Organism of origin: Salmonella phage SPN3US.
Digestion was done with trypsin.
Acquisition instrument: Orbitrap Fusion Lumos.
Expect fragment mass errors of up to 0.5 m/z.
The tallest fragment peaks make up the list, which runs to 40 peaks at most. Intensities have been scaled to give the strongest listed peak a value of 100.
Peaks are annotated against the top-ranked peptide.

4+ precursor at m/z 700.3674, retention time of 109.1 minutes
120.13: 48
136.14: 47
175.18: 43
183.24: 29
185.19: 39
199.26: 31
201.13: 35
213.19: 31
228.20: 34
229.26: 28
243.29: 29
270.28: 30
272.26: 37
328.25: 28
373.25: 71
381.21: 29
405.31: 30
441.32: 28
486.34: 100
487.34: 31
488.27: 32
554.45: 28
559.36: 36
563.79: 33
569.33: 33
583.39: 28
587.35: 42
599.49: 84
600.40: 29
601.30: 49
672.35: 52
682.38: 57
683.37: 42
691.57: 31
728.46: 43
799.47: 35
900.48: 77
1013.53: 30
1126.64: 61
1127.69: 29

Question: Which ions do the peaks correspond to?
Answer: 175.18: y1, 272.26: y2, 373.25: y3, 486.34: y4, 599.49: y5, 728.46: y6, 799.47: y7, 1126.64: y10, 559.36: b5, 672.35: b6, 900.48: b8, 1013.53: b9, 136.14: imm Y, 487.34: y4 iso1, 600.40: y5 iso1, 1127.69: y10 iso1

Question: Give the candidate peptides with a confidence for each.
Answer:
1. TTLDQLLDIVQGPDYPTEAEIITPR (0.99)

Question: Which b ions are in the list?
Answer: b5, b6, b8 and b9.

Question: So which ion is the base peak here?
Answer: m/z 486.34 is identified as y4, representing the last 4 residues (ITPR), charge 1+.

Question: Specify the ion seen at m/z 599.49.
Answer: Ion y5 is the peak at m/z 599.49: the last 5 residues (IITPR), charge 1+.

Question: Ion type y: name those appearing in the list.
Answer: y1, y2, y3, y4, y5, y6, y7 and y10.